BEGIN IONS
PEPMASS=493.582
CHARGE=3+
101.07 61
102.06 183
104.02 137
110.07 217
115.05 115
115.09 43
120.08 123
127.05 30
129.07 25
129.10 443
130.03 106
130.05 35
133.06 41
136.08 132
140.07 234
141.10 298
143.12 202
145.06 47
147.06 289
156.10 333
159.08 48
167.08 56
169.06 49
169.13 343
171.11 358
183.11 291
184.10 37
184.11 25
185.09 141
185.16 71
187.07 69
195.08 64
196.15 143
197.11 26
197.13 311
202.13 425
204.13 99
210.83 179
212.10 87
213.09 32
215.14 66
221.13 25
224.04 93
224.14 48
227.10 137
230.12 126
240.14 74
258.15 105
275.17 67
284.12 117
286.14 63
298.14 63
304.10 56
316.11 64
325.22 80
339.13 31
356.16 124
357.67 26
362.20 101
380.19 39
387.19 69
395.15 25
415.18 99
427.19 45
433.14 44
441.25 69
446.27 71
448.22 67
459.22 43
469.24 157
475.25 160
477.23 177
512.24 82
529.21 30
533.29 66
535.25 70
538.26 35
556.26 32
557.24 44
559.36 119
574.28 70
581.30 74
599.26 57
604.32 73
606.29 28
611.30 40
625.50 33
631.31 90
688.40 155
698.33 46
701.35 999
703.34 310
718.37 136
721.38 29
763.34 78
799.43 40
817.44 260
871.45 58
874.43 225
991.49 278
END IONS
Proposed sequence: EGEVFGFLGPNGAGK
Confidence in the match: 0.85
PTMs: none
Molecular formula: C67H99N17O21
Explained intensity: 12%
Cleavages seen: 5 of 14
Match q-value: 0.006
Protein: Uncharacterized ABC transporter ATP-binding protein YhcH (yhcH, P54592)
Location: 29-43
Organism: Bacillus subtilis
Observed mass: 1477.724 Da
Order not fixed by the main ion series: E1-G2, F5-G12, G14-K15
Interpreted peaks: [(204.13, "y2+"), (275.17, "y3+"), (187.07, "b2+"), (316.11, "b3+"), (415.18, "b4+"), (129.10, "y1-H2O+"), (258.15, "y3-NH3+"), (169.06, "b2-H2O+"), (102.06, "a1+"), (159.08, "a2+"), (387.19, "a4+"), (120.08, "immonium F")]

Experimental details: Species sampled: Bacillus subtilis subsp. subtilis str. 168. Recorded for this sample: strain: 168. The peptides come from proteins digested with trypsin. Instrument = Q Exactive.